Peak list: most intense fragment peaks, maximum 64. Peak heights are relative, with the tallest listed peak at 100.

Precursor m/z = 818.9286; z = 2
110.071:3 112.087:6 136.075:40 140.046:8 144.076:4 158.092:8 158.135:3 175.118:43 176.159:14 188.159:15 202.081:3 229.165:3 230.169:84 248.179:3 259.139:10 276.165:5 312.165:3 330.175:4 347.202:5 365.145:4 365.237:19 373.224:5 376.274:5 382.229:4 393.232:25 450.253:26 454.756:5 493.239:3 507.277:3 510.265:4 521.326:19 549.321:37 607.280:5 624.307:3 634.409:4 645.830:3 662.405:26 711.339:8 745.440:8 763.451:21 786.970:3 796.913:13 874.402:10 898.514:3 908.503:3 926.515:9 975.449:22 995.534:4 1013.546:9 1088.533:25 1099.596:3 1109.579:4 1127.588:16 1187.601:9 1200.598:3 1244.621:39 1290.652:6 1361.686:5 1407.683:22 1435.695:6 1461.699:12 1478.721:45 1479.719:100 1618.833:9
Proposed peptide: [+229.1629]-YGVITYSNYATR 99%
PTMs: a TMT 6/10/11-plex tag on the N-terminus
Chemical formula: C72[13C]4H114N17[15N]O22
Theoretical neutral mass: 1635.8460 Da
Mass error: -2.0 ppm
Backbone bonds with an ion: 11 of 11
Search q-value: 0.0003
Assignments:
  175.12 y1
  276.17 y2
  347.20 y3
  510.27 y4
  624.31 y5
  711.34 y6
  874.40 y7
  975.45 y8
  1088.53 y9
  1187.60 y10
  1244.62 y11
  393.23 b1
  450.25 b2
  549.32 b3
  662.41 b4
  763.45 b5
  926.52 b6
  1013.55 b7
  1127.59 b8
  1290.65 b9
  1361.69 b10
  158.09 y1-NH3
  259.14 y2-NH3
  330.18 y3-NH3
  493.24 y4-NH3
  607.28 y5-NH3
  745.44 b5-H2O
  908.50 b6-H2O
  995.53 b7-H2O
  1109.58 b8-H2O
  365.24 a1
  521.33 a3
  634.41 a4
  898.51 a6
  1099.60 a8
  202.08 internal-SN
  365.15 internal-YSN
  112.09 immonium R-NH3
  136.08 immonium Y
  230.17 intact tag

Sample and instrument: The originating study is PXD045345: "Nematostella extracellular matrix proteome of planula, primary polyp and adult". The sample was taken from Nematostella vectensis. Experimental condition: material: decellularized mesoglea (extracellular matrix). Digestion: trypsin. Mass spectrometer used: Q Exactive.